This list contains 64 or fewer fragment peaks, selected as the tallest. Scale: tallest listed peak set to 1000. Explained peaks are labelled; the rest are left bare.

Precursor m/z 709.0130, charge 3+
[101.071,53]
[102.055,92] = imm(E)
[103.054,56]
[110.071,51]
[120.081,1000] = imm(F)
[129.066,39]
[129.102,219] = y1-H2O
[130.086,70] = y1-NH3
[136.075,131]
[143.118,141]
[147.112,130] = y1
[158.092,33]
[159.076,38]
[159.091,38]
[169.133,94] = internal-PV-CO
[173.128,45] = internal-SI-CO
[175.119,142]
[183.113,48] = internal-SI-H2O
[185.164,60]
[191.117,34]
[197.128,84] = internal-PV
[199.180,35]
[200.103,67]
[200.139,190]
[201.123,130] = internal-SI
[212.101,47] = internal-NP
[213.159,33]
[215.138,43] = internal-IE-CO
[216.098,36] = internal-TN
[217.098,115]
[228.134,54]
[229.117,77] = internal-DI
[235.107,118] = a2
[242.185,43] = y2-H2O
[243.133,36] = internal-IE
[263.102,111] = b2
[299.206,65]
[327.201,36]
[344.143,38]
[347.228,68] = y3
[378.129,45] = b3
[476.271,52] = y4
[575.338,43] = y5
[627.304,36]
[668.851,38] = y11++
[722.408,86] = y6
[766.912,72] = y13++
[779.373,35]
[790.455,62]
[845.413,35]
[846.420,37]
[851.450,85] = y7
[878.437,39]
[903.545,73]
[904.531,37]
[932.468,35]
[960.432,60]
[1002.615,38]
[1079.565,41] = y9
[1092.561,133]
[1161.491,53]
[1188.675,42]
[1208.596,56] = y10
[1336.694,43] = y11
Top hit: FDDTNPVKEDIEFVESIK
How sure: 99%
Modifications: none
Calculated monoisotopic mass: 2124.0263 Da
Precursor mass error: -4.3 ppm
Share of listed intensity explained: 59%
Bond coverage: 12 of 17
Measured neutral mass: 2124.017 Da

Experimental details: Proteolysis was carried out with trypsin. The mass spectrometer used was Q Exactive HF, with HCD as the fragmentation method.